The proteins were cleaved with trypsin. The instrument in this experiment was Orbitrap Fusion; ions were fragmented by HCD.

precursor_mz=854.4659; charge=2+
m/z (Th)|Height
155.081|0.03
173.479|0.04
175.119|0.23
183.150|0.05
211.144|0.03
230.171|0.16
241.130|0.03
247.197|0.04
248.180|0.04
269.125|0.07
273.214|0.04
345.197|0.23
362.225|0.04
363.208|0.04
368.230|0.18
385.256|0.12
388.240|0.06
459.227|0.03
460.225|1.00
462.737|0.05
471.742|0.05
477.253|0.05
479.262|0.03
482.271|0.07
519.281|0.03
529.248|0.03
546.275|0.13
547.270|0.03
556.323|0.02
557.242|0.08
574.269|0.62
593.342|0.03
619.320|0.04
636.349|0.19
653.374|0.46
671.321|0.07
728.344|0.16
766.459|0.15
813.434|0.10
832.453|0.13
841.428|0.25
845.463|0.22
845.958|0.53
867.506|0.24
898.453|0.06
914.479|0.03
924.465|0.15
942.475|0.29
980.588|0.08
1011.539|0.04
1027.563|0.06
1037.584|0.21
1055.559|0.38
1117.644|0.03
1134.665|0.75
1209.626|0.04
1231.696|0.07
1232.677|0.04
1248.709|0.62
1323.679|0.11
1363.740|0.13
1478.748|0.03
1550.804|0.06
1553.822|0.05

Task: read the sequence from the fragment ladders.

A neutral mass of 1706.917 Da follows from the precursor at m/z 854.4659 with charge 2+.

y series, C-terminal end first, starting from the mass of water plus a proton (19.018):
y1 175.119: +156.101 = R
y3 385.256: +210.137 = a gap that may be L/I + P (this step gives no order)
y5 556.323: +171.067 = a gap that may be G + N (this step gives no order)
y6 653.374: +97.051 = P
y7 766.459: +113.085 = L/I
y8 867.506: +101.047 = T
y9 980.588: +113.082 = L/I
y11 1134.665: +154.077 = a gap that may be G + P (this step gives no order)
y12 1248.709: +114.044 = N
y13 1363.740: +115.031 = D
Taking the last y ion from MH+ leaves 344.18 = D with the terminal +229.16

b ions: N-terminus first, starting mass one proton (1.007):
b1 345.197: +344.190 = D with the terminal +229.16
b2 460.225: +115.028 = D
b3 574.269: +114.044 = N
b4 671.321: +97.052 = P
b5 728.344: +57.023 = G
b6 841.428: +113.084 = L/I
b7 942.475: +101.047 = T
b8 1055.559: +113.084 = L/I
b10 1209.626: +154.067 = a gap that may be G + P (this step gives no order)
b11 1323.679: +114.053 = N
From the last b ion to the whole peptide (MH+, less water): 366.23 = an unassigned stretch

b 1209.626 plus y 556.323 differs from the neutral mass plus two protons by 57.02 = G

The steps fix (+229.16)-DDNPGLTLPGN<gap 210.137>R, where a mass stands for residues that they leave open. Read L as L or I.

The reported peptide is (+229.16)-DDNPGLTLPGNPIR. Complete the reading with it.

Gap 210.137 -> PI (210.137)
The whole peptide comes to 1706.915 Da, against 1706.917 measured.

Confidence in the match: 0.99
Explained peaks: 460.23 b2 | 1134.67 y11 | 574.27 b3 | 1248.71 y12 | 845.96 prec-NH3++ | 653.37 y6 | 1055.56 b8 | 942.48 b7 | 841.43 b6 | 867.51 y8 | 345.20 b1 | 175.12 y1 | 845.46 prec-H2O++ | 636.35 y6-NH3 | 368.23 y3-NH3 | 230.17 whole tag | 728.34 b5 | 924.47 b7-H2O | 766.46 y7 | 1363.74 y13 | 546.28 a3 | 385.26 y3 | 1323.68 b11 | 813.43 a6 | 980.59 y9 | 557.24 b3-NH3 | 269.13 int(NPG) | 482.27 y4-NH3 | 671.32 b4 | 1027.56 a8 | 183.15 int(LP-CO) | 1209.63 b10 | 479.26 int(PGNPI) | 211.14 int(LP) | 1117.64 y11-NH3 | 914.48 a7 | 155.08 int(PG) | 556.32 y5